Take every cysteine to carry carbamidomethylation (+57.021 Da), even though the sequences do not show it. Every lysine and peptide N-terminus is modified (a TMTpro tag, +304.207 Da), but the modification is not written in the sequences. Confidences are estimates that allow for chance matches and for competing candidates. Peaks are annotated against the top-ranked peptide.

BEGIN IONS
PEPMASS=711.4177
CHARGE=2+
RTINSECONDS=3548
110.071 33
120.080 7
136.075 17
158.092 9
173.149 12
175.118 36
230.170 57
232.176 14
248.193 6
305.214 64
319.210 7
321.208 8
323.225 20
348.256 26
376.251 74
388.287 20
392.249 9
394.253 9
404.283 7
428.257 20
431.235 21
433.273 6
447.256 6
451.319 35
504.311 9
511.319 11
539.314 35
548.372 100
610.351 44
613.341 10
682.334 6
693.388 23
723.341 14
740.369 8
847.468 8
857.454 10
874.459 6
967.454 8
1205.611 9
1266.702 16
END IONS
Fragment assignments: [(451.32, "y1 +K"), (548.37, "y2 +P"), (376.25, "b1 +A"), (539.31, "b2 +Y"), (610.35, "b3 +A"), (874.46, "b5 +TY"), (693.39, "b4-H2O"), (348.26, "a1"), (511.32, "a2"), (136.08, "immonium Y"), (305.21, "tag ion")]
Best candidate: AYATYPK (prob. 0.95)
Modifications: only the fixed ones; Formula: C55[13C]14H106N10[15N]4O17; Precursor error: -0.2 ppm; Bond coverage: 5 of 6; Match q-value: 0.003

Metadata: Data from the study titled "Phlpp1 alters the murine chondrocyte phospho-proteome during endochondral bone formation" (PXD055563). Species sampled: Mus musculus. Sample details: material: chondrocytes; extract: total protein (unenriched); fraction: 01. Protein digestion was performed with trypsin. The instrument used was Orbitrap Fusion Lumos.